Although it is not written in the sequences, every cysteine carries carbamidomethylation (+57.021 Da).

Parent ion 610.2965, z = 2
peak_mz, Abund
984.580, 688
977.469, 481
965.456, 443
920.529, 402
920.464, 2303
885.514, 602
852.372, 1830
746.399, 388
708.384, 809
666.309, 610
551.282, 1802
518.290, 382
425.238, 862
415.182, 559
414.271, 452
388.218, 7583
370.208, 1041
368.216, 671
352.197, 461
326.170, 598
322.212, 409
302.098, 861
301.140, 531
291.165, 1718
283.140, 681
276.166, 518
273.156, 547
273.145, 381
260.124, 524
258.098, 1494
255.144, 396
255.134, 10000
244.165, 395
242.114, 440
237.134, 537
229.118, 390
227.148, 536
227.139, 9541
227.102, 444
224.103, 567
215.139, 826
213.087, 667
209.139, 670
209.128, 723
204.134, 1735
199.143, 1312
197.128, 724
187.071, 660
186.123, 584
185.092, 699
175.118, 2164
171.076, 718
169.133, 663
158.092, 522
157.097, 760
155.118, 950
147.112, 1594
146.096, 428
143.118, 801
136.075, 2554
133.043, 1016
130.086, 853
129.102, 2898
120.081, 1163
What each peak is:
147.112	y1 +K
204.134	y2 +G
291.165	y3 +S
388.218	y4 +P
551.282	y5 +Y
666.309	y6 +D
852.372	y8 +GE
965.456	y9 +L
255.134	b2 +[Delta:H(2)C(2)]-LD
368.216	b3 +L
425.238	b4 +G
129.102	y1-H2O
130.086	y1-NH3
186.123	y2-H2O
273.156	y3-H2O
370.208	y4-H2O
227.139	a2
157.097	int. PS-CO
185.092	int. PS
187.071	int. GE
224.103	int. PSG-H2O
229.118	int. DL
242.114	int. PSG
302.098	int. GED
415.182	int. DLGE
136.075	immonium Y
Candidate peptides:
1) [Delta:H(2)C(2)]-LDLGEDYPSGK: highly likely, 90%
Modified residues: an acetaldehyde adduct on the N-terminus
Calculated mass: 1218.5768 Da
Error: +1.3 ppm
Matched intensity: 65%
Backbone bonds with an ion: 9 of 10
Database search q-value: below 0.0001
Species: Homo sapiens
Observed mass: 1218.578 Da

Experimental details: Sampled organism(s): Homo sapiens. Sample details: strain: OCI-AML5; material: cells. Proteolytic enzyme: trypsin. The mass spectrometer used was Q Exactive HF, with HCD as the fragmentation method.